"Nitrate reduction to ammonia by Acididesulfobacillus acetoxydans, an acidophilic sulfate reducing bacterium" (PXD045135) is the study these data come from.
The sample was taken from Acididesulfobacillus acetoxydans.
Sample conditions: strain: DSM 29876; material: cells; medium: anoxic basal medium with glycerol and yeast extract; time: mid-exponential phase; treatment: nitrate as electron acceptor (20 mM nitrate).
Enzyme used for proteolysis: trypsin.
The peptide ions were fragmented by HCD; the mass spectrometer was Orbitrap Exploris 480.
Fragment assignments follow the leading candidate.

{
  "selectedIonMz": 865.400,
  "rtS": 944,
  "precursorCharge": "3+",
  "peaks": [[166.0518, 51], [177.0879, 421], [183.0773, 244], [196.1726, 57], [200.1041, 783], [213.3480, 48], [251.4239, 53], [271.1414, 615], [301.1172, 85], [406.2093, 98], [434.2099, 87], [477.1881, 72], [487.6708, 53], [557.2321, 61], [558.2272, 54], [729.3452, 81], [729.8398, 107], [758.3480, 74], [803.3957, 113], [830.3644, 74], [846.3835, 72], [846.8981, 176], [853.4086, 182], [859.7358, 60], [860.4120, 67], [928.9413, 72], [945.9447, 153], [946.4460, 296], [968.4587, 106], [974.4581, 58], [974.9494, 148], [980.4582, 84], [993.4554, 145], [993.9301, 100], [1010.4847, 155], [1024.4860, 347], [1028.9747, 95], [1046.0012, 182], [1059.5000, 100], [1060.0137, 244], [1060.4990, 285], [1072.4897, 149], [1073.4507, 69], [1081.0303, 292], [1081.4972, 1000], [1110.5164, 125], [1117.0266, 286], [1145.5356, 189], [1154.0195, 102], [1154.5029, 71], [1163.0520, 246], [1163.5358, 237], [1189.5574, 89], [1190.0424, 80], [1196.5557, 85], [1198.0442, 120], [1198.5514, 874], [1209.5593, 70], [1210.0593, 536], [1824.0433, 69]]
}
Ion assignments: 200.1041 -> b2, 271.1414 -> b3, 177.0879 -> y2, 946.4460 -> b18 2+ 13C, 183.0773 -> b2-NH3, 945.9447 -> b18 2+, 1072.4897 -> y22-NH3 2+, 1198.0442 -> y24 2+, 1154.0195 -> y23-NH3 2+, 1059.5000 -> b21 2+, 406.2093 -> a4, 1189.5574 -> y24-NH3 2+, 434.2099 -> b4, 301.1172 -> NGE internal, 477.1881 -> y5, 1209.5593 -> b24 2+, 860.4120 -> y17 2+, 859.7358 -> p-NH3 3+, 974.4581 -> b19 2+
ID: AQAYPEGSADRRLSSDADGVANGESA
Confidence: very likely
Chemical formula: C104H164N34O44; Calculated mass: 2593.1641 Da; Intensity explained: 33%; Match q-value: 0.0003; Protein: GDP-mannose 4,6-dehydratase (gmd, A0A8S0WKS7); Position in protein: 367-392; Observed mass: 2593.178 Da; Stretches of unproven order: A1-Q2, P5-A9, D10-D18, V20-A21, N22-E24, S25-A26